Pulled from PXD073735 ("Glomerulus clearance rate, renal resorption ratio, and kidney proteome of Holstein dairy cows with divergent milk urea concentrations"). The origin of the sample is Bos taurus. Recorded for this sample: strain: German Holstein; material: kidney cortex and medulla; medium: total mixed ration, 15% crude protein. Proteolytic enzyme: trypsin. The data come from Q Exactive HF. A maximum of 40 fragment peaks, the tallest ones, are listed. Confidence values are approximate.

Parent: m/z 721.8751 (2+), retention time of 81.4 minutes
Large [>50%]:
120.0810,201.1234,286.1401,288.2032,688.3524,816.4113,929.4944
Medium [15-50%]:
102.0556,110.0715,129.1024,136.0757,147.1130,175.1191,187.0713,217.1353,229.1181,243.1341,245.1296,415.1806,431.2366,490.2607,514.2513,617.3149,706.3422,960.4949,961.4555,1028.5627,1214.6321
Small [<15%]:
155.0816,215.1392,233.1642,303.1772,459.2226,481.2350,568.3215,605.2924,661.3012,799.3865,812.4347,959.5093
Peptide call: DLGEVLQAWGAGAR, 99%
Formula: C63H99N19O20 | Calculated mass: 1441.7314 Da | Precursor mass error: +3.0 ppm | Matched intensity: 61% | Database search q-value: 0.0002 | Protein match: Coiled-coil domain-containing protein 22 (CCDC22, Q1RMI8) | Position in protein: 271-284 | Order taken from the database: D1-L2, G10-A11, G12-A13
Peaks accounted for:
* 175.12 = y1+
* 303.18 = y3+
* 431.24 = y5+
* 617.31 = y6+
* 688.35 = y7+
* 816.41 = y8+
* 929.49 = y9+
* 1028.56 = y10+
* 1214.63 = y12+
* 229.12 = b2+
* 286.14 = b3+
* 415.18 = b4+
* 514.25 = b5+
* 799.39 = y8-NH3+
* 201.12 = a2+
* 187.07 = internal-GE
* 102.06 = imm(E)